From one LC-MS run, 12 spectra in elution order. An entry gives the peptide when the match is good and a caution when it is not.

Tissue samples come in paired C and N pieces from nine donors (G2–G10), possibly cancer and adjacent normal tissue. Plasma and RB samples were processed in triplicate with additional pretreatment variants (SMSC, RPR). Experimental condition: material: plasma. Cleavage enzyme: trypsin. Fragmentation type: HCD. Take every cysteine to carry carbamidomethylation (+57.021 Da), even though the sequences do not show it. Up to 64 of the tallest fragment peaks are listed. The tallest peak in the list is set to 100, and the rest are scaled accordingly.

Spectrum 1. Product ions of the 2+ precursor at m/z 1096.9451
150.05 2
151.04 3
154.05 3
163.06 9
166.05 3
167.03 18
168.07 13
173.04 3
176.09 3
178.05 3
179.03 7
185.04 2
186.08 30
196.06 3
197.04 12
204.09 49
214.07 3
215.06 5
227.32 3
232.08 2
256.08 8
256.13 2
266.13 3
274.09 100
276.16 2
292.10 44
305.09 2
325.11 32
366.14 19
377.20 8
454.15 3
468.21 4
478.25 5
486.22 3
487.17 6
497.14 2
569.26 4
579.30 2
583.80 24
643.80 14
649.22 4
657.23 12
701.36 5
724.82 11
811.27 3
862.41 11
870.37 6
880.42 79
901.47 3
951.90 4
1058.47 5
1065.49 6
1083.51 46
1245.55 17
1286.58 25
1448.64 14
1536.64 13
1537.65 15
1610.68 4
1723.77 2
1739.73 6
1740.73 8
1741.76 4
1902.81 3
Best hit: ETATTTEK with O-linked sugar of composition HexNAc2Hex2NeuAc2 (+1312.455 Da) (unlocalised)
Certainty: 0.90
Neutral mass: 2191.876 Da
Peak labels:
  274.09 NeuAc-H2O
  880.42 Y0
  204.09 HexNAc
  1083.51 Y1
  292.10 NeuAc
  186.08 HexNAc-H2O
  366.14 HexHexNAc
  168.07 HexNAc-2H2O
  657.23 HexHexNAcNeuAc
  377.20 y3
  478.25 y4
  486.22 b5-H2O
  276.16 y2
  579.30 y5

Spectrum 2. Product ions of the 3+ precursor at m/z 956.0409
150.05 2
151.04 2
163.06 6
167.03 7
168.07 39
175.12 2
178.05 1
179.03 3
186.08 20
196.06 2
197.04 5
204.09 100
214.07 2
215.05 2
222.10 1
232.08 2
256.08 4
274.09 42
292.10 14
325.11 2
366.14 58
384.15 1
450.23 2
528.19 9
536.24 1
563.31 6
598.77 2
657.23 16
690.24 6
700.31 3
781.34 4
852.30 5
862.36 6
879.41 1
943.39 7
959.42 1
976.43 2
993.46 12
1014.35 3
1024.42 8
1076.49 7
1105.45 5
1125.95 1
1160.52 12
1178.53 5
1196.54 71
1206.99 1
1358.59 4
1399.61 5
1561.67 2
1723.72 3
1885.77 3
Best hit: N[Glycan:HexNAc3Hex6NeuAc1]NSDISSTR
Certainty: 0.90
PTMs: an N-glycan of composition HexNAc3Hex6NeuAc1 on N1
Elemental formula: C108H180N18O71
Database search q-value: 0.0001
Neutral mass: 2865.101 Da
Residues whose order the peaks leave open: N2-D4, S6-T8
Peak labels:
  204.09 HexNAc
  1196.54 Y1
  366.14 HexHexNAc
  274.09 NeuAc-H2O
  168.07 HexNAc-2H2O
  186.08 HexNAc-H2O
  657.23 HexHexNAcNeuAc
  292.10 NeuAc
  993.46 Y0
  528.19 Hex2HexNAc
  943.39 Y5²⁺
  563.31 y5
  862.36 Y4²⁺
  1399.61 Y2
  781.34 Y3²⁺
  1885.77 Y5
  700.31 Y2²⁺
  1723.72 Y4
  1561.67 Y3
  450.23 y4
  175.12 y1
  598.77 Y1²⁺
  879.41 y8

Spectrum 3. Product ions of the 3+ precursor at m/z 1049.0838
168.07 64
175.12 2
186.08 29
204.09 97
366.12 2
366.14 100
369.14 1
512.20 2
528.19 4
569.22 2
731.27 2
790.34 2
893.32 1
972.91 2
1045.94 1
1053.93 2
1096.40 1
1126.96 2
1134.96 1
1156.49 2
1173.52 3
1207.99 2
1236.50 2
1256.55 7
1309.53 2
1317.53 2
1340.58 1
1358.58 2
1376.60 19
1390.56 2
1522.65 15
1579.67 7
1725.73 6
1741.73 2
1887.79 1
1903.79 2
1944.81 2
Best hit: unknown
Neutral mass: 3144.230 Da

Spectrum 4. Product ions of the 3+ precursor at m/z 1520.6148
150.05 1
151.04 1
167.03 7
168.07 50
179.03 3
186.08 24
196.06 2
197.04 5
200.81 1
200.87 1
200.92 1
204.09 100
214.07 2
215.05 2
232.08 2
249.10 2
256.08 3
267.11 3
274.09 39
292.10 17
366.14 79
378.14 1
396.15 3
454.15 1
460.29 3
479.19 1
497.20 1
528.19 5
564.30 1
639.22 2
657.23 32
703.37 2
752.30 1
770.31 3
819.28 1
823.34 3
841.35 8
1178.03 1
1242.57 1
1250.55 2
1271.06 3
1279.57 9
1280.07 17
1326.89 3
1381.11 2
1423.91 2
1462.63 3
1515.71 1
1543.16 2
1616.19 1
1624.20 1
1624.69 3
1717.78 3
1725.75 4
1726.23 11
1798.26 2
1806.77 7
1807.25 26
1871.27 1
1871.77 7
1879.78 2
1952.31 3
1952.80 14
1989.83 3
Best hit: EHETCLAPELYNGN[Glycan:HexNAc4Hex5NeuAc2]YSTTQK
Certainty: 0.90
PTMs: an N-glycan of composition HexNAc4Hex5NeuAc2 on N14
Elemental formula: C184H287N33O98S
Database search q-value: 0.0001
Neutral mass: 4558.823 Da
Residues whose order the peaks leave open: E1-H2, C5-L6, P8-Y15, S16-K20
Peak labels:
  204.09 HexNAc
  366.14 HexHexNAc
  168.07 HexNAc-2H2O
  274.09 NeuAc-H2O
  657.23 HexHexNAcNeuAc
  186.08 HexNAc-H2O
  1280.07 Y1²⁺ M+1
  292.10 NeuAc
  1279.57 Y1²⁺
  841.35 b7
  528.19 Hex2HexNAc
  1624.69 Y5²⁺ M+1
  823.34 b7-H2O
  267.11 b2
  396.15 b3
  770.31 b6
  1381.11 Y2²⁺
  1543.16 Y4²⁺
  639.22 b5-H2O
  249.10 b2-H2O
  479.19 b4-H2O
  378.14 b3-H2O
  564.30 y5
  752.30 b6-H2O
  1178.03 Y0²⁺
  497.20 b4
  1624.20 Y5²⁺

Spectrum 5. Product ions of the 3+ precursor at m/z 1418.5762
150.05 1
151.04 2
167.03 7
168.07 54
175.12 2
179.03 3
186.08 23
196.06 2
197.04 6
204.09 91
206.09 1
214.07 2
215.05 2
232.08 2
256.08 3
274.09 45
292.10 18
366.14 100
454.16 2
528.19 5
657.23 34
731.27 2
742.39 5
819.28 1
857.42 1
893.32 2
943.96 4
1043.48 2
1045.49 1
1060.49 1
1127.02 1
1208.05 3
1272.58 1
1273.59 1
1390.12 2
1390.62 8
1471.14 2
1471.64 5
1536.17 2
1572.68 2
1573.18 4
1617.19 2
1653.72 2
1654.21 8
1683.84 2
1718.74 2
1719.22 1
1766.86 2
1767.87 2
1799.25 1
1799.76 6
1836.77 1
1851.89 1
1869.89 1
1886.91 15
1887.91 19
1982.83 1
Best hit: LAN[Glycan:HexNAc5Hex6NeuAc2]LTQGEDQYYLR
Certainty: 0.90
PTMs: an N-glycan of composition HexNAc5Hex6NeuAc2 on N3
Elemental formula: C172H273N27O96
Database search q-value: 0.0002
Neutral mass: 4252.707 Da
Residues whose order the peaks leave open: L1-L4, T5-Q6, G7-E8, Q10-L13
Peak labels:
  366.14 HexHexNAc
  204.09 HexNAc
  168.07 HexNAc-2H2O
  274.09 NeuAc-H2O
  657.23 HexHexNAcNeuAc
  186.08 HexNAc-H2O
  1887.91 Y1 M+1
  292.10 NeuAc
  1886.91 Y1
  528.19 Hex2HexNAc
  742.39 y5
  943.96 Y1²⁺
  175.12 y1
  1043.48 y8
  1683.84 Y0
  1273.59 y10 M+1
  1272.58 y10
  857.42 y6
  1045.49 Y2²⁺

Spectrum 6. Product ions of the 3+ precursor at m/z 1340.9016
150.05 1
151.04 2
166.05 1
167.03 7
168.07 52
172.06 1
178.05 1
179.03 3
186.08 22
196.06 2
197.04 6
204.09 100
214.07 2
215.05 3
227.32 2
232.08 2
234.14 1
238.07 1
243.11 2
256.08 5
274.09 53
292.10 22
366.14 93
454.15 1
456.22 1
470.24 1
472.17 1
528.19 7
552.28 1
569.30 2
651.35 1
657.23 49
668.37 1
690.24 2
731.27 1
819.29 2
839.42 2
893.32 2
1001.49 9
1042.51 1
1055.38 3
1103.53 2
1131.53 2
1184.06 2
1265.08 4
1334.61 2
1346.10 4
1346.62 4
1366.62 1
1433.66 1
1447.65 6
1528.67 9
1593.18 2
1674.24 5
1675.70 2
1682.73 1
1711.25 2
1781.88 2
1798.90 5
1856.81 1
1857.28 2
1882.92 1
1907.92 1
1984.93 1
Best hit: VNQNLVYESGSLNFSK with an N-glycan of about 2222 Da, composition not settled
Certainty: 0.90
Neutral mass: 4019.683 Da
Peak labels:
  204.09 HexNAc
  366.14 HexHexNAc
  274.09 NeuAc-H2O
  168.07 HexNAc-2H2O
  657.23 HexHexNAcNeuAc
  292.10 NeuAc
  186.08 HexNAc-H2O
  1001.49 Y1²⁺
  528.19 Hex2HexNAc
  1798.90 Y0
  1265.08 Y4²⁺
  1346.10 Y5²⁺
  569.30 b5
  1131.53 y10
  839.42 y8
  243.11 internal NQ
  1184.06 Y3²⁺
  470.24 internal NQNL
  234.14 y2
  456.22 b4
  651.35 b6-NH3
  668.37 b6
  552.28 b5-NH3

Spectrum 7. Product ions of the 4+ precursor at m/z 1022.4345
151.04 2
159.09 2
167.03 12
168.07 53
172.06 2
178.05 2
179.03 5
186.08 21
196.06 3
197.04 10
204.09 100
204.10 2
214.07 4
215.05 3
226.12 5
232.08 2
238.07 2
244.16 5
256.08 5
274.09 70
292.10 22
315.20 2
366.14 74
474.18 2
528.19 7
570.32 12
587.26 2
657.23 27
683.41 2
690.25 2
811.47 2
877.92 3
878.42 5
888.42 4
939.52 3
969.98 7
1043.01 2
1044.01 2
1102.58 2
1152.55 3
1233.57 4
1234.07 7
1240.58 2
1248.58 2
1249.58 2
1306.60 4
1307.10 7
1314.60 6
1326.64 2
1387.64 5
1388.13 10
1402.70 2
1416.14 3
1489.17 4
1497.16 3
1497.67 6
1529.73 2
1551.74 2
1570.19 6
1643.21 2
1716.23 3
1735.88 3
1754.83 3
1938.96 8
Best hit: ALPQPQN[Glycan:HexNAc4Hex5Fuc1NeuAc2]VTSLLGCTH
Certainty: 0.90
PTMs: an N-glycan of composition HexNAc4Hex5Fuc1NeuAc2 on N7
Elemental formula: C164H268N28O89S
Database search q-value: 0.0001
Neutral mass: 4085.709 Da
Residues whose order the peaks leave open: A1-L2, P3-Q4, P5-V8, T9-L11, G13-H16
Peak labels:
  204.09 HexNAc
  366.14 HexHexNAc
  274.09 NeuAc-H2O
  168.07 HexNAc-2H2O
  657.23 HexHexNAcNeuAc
  292.10 NeuAc
  186.08 HexNAc-H2O
  1938.96 Y1
  528.19 Hex2HexNAc
  1234.07 Y4²⁺ M+1
  969.98 Y1²⁺
  1314.60 Y5²⁺
  226.12 internal PQ
  888.42 y8
  1233.57 Y4²⁺
  1735.88 Y0
  1152.55 Y3²⁺
  474.18 y4
  1326.64 y12
  1043.01 Y1+Fuc²⁺
  1551.74 y14
  587.26 y5

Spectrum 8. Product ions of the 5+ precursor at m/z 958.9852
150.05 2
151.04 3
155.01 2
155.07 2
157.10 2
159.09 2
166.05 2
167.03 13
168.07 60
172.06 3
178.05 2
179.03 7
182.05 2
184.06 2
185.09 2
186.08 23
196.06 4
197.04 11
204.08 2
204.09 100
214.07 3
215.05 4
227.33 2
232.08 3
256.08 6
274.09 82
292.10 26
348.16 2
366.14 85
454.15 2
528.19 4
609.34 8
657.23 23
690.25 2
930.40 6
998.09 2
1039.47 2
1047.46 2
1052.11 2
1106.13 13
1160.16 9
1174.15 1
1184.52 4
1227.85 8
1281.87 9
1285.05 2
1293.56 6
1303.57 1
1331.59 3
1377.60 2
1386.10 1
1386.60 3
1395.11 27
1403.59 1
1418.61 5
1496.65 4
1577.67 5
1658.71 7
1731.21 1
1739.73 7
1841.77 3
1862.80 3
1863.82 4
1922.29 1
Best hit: SPYYN[Glycan:HexNAc4Hex5NeuAc2]VSDEISFHCYDGYTLR
Certainty: 0.90
PTMs: an N-glycan of composition HexNAc4Hex5NeuAc2 on N5
Elemental formula: C200H296N34O99S
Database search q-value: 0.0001
Neutral mass: 4789.890 Da
Residues whose order the peaks leave open: S1-P2, Y4-I10, C14-D16, G17-R21
Peak labels:
  204.09 HexNAc
  366.14 HexHexNAc
  274.09 NeuAc-H2O
  168.07 HexNAc-2H2O
  1395.11 Y1²⁺
  292.10 NeuAc
  657.23 HexHexNAcNeuAc
  186.08 HexNAc-H2O
  1106.13 Y4³⁺
  1160.16 Y5³⁺
  609.34 y5
  1658.71 Y4²⁺
  1739.73 Y5²⁺
  930.40 Y1³⁺
  1293.56 Y0²⁺
  1418.61 y11
  1577.67 Y3²⁺
  528.19 Hex2HexNAc
  1496.65 Y2²⁺
  1184.52 y9
  1331.59 y10
  1047.46 y8
  998.09 Y2³⁺
  1052.11 Y3³⁺
  157.10 a2
  185.09 b2
  348.16 b3

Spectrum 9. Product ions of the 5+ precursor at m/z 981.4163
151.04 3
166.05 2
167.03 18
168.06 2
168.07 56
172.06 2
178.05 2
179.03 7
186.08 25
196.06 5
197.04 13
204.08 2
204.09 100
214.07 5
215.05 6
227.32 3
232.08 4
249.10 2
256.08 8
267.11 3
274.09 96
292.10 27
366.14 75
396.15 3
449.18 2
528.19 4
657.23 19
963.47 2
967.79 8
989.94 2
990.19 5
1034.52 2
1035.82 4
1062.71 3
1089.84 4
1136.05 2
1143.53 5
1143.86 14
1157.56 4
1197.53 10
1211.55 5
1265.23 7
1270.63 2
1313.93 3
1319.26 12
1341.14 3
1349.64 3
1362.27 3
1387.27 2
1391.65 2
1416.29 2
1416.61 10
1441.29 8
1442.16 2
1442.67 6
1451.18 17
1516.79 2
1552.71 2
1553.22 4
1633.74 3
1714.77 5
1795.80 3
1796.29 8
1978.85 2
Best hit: EHEAQSN[Glycan:HexNAc4Hex5NeuAc2]ASLDVFLGHTNVEELMK
Certainty: 0.90
PTMs: an N-glycan of composition HexNAc4Hex5NeuAc2 on N7
Elemental formula: C199H316N38O102S
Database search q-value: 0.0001
Neutral mass: 4902.045 Da
Residues whose order the peaks leave open: E1-H2, A4-D11, V12-F13, G15-H16, T17-K24
Peak labels:
  204.09 HexNAc
  274.09 NeuAc-H2O
  366.14 HexHexNAc
  168.07 HexNAc-2H2O
  292.10 NeuAc
  186.08 HexNAc-H2O
  657.23 HexHexNAcNeuAc
  1451.18 Y1²⁺
  1143.86 Y4³⁺ M+1
  1197.53 Y5³⁺
  967.79 Y1³⁺
  1796.29 Y5²⁺ M+1
  1143.53 Y4³⁺
  1714.77 Y4²⁺
  1553.22 Y2²⁺ M+1
  528.19 Hex2HexNAc
  1157.56 y10
  1349.64 Y0²⁺
  267.11 b2
  396.15 b3
  1795.80 Y5²⁺
  1633.74 Y3²⁺
  1270.63 y11
  963.47 y8
  1516.79 y13
  1552.71 Y2²⁺
  449.18 b4-H2O
  249.10 b2-H2O

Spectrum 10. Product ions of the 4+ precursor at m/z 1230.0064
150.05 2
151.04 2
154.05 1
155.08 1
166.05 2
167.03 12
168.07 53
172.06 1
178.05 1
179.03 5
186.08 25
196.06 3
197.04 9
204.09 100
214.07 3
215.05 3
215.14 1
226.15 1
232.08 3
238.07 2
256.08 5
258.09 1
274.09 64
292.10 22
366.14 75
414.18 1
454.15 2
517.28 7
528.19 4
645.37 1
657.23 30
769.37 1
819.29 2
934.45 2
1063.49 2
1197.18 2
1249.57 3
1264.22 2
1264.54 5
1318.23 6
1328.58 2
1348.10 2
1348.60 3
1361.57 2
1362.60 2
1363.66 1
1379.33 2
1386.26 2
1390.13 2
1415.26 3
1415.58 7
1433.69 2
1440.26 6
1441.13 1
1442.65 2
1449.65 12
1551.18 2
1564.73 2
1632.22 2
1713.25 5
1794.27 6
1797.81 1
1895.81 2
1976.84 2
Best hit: ELPGVCNETMMALWEECKPCLK carrying about 2222 Da of N-glycan of unsettled composition
Certainty: 0.90
Neutral mass: 4915.996 Da
Peak labels:
  204.09 HexNAc
  366.14 HexHexNAc
  274.09 NeuAc-H2O
  168.07 HexNAc-2H2O
  657.23 HexHexNAcNeuAc
  186.08 HexNAc-H2O
  292.10 NeuAc
  1449.65 Y1²⁺
  517.28 y4
  1794.27 Y5²⁺
  1713.25 Y4²⁺
  528.19 Hex2HexNAc
  1348.60 Y0²⁺ M+1
  1249.57 y9
  1551.18 Y2²⁺
  1063.49 y8
  1632.22 Y3²⁺
  934.45 y7
  1433.69 y11
  1564.73 y12
  1348.10 Y0²⁺
  155.08 internal PG
  215.14 a2
  414.18 internal PGVC
  226.15 internal KP
  645.37 y5
  258.09 internal PC

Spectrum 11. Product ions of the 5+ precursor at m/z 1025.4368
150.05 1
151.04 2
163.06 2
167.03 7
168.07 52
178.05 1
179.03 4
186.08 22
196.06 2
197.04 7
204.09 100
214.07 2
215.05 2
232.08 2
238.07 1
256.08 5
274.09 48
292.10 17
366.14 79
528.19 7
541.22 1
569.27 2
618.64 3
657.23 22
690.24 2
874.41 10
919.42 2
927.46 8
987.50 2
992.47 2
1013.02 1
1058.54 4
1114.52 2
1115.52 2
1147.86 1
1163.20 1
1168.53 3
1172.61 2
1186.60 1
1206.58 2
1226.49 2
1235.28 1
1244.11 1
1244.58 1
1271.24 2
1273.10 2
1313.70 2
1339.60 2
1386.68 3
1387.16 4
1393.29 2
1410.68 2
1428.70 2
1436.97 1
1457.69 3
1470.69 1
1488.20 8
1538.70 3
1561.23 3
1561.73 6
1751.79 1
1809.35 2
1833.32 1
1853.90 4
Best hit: N[Glycan:HexNAc4Hex5Fuc1NeuAc2]ISDGFDGIPDNVDAALALPAHSYSGR
Certainty: 0.90
PTMs: an N-glycan of composition HexNAc4Hex5Fuc1NeuAc2 on N1
Elemental formula: C210H328N40O107
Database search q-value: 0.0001
Neutral mass: 5122.148 Da
Residues whose order the peaks leave open: N1-I2, S3-I9, P10-V13, A15-L17, P20-H22, S23-R27
Peak labels:
  204.09 HexNAc
  366.14 HexHexNAc
  168.07 HexNAc-2H2O
  274.09 NeuAc-H2O
  186.08 HexNAc-H2O
  657.23 HexHexNAcNeuAc
  292.10 NeuAc
  874.41 y8
  927.46 y18²⁺
  1488.20 Y1²⁺
  528.19 Hex2HexNAc
  1561.73 Y1+Fuc²⁺ M+1
  1853.90 y18
  1058.54 y10
  618.64 y18³⁺
  1386.68 Y0²⁺
  1561.23 Y1+Fuc²⁺
  1313.70 y13
  569.27 y5
  1428.70 y14
  987.50 y9
  992.47 Y1³⁺
  919.42 b9
  1273.10 y25²⁺
  1751.79 Y4²⁺
  541.22 internal PDNVD

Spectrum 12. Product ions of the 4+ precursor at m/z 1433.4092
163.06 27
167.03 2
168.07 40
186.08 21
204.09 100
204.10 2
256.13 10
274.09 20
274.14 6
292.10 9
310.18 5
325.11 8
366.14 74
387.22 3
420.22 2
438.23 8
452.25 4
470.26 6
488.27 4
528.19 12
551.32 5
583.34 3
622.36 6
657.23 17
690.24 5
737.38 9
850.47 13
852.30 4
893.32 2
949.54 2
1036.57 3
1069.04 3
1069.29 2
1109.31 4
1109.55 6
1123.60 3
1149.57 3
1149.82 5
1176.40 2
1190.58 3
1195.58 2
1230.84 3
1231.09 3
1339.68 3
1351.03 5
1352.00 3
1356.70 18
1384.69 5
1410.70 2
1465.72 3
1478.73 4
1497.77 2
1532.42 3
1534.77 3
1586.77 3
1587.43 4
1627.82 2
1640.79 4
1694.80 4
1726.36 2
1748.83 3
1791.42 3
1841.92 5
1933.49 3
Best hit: SSVITLNTNAELFNQSDIVAHLLSSSSSVIDALQYK, glycosylated (about 1865 Da of glycan, composition uncertain), taking the precursor as the M+1 isotope peak
Certainty: 0.90
Neutral mass: 5729.608 Da
Peak labels:
  204.09 HexNAc
  366.14 HexHexNAc
  168.07 HexNAc-2H2O
  186.08 HexNAc-H2O
  1356.70 Y1³⁺
  850.47 y7
  528.19 Hex2HexNAc
  256.13 b3-H2O
  737.38 y6
  438.23 y3
  274.14 b3
  470.26 b5-H2O
  622.36 y5
  551.32 y4
  310.18 y2
  1384.69 y13
  1149.82 Y4⁴⁺ M+1
  488.27 b5
  583.34 b6-H2O
  1149.57 Y4⁴⁺
  387.22 b4
  1123.60 y10
  1036.57 y9
  1532.42 Y4³⁺
  949.54 y8
  420.22 y3-H2O
  1497.77 y14